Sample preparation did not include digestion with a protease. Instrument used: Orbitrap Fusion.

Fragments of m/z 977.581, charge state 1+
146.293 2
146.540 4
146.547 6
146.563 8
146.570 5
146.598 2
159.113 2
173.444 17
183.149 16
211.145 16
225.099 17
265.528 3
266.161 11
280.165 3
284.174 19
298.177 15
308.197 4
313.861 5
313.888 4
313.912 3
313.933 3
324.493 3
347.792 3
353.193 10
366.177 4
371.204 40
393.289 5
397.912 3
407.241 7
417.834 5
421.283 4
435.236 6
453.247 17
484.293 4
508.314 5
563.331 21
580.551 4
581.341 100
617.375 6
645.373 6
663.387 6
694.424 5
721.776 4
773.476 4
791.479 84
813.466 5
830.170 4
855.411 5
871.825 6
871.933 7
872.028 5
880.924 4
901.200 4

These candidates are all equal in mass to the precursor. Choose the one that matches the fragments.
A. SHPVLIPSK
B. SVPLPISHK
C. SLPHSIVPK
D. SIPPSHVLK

Select B (SVPLPISHK).

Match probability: 99%
Assignments:
284.174 y2
371.204 y3
484.293 y4
581.341 y5
791.479 y7
694.424 b7
266.161 y2-H2O
353.193 y3-H2O
563.331 y5-H2O
773.476 y7-H2O
813.466 b8-H2O
159.113 a2
183.149 int(PL-CO)
211.145 int(PL)
225.099 int(SH)
280.165 int(PIS-H2O)
298.177 int(PIS)
308.197 int(PLP)
421.283 int(PLPI)
435.236 int(PISH)
508.314 int(PLPIS)
645.373 int(PLPISH)